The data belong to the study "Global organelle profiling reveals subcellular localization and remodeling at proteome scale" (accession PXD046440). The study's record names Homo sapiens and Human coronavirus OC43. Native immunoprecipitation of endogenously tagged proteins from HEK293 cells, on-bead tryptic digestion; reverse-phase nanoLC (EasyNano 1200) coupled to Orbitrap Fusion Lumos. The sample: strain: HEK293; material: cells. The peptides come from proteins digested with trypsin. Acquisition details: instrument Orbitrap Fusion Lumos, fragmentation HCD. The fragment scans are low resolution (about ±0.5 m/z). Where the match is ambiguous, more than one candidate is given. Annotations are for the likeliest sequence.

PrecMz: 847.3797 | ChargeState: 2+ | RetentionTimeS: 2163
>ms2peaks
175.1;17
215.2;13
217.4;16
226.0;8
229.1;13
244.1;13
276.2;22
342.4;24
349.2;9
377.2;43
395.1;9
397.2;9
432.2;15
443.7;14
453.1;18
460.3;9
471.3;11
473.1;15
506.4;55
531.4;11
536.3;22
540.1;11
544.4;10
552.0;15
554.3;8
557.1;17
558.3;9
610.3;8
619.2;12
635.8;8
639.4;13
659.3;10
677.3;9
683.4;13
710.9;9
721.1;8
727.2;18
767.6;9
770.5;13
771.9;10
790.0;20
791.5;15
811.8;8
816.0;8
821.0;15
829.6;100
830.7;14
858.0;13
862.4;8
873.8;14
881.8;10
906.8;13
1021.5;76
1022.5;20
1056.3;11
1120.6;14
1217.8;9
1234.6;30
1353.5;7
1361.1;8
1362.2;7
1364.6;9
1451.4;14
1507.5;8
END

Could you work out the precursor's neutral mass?
M = (m/z − 1.00728) × 2 = 1692.745 Da.

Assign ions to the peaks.
175.1 is y(1), 244.1 is b(2), 432.2 is a(4), 460.3 is b(4), 552.0 is y(9)-18^2, 659.3 is y(5)-18, 677.3 is y(5), 791.5 is y(6), 1021.5 is y(8), 1022.5 is y(8) M+1, 1120.6 is y(9), 1234.6 is y(10)

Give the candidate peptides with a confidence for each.
WGSENVDDNNQLFR (0.99)

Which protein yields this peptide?
DEP domain-containing protein 1A (DEPDC1, Q5TB30, Homo sapiens), residues 92 to 105.